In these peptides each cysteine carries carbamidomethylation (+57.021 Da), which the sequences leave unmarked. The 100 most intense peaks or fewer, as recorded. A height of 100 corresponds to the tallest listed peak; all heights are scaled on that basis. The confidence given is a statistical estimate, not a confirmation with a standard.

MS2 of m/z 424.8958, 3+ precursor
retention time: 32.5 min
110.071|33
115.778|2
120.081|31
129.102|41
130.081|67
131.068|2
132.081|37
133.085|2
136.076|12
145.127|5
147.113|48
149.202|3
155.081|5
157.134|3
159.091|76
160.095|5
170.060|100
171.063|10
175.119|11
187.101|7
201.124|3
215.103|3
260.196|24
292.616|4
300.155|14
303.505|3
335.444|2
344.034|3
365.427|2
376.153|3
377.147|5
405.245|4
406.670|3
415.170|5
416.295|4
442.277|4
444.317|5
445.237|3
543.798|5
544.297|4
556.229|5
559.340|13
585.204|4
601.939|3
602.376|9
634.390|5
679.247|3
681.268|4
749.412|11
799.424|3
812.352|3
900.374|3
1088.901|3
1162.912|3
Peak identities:
147.11: y1+
260.20: y2+
444.32: y4+
559.34: y5+
405.25: y7++
543.80: y9++
129.10: y1-H2O+
292.62: b4-NH3++
406.67: b6-NH3++
300.16: internal IDA
415.17: internal YNH
110.07: immonium H
136.08: immonium Y
159.09: immonium W
160.10: immonium W isotope
544.30: y9++ isotope
Leading candidate: WYNHIDALLK, very strong, 99%
Theoretical neutral mass: 1271.6663 Da
Mass error: -0.5 ppm
Share of listed intensity explained: 44%
Bond coverage: 6 of 9
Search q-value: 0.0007

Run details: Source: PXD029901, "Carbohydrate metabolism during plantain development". Organism of origin: Musa AAB Group. Sample conditions: material: fruit pulp; extract: phenol extraction, ammonium acetate precipitation, tryptic digest. The proteins had been digested by trypsin. Which instrument? Q Exactive.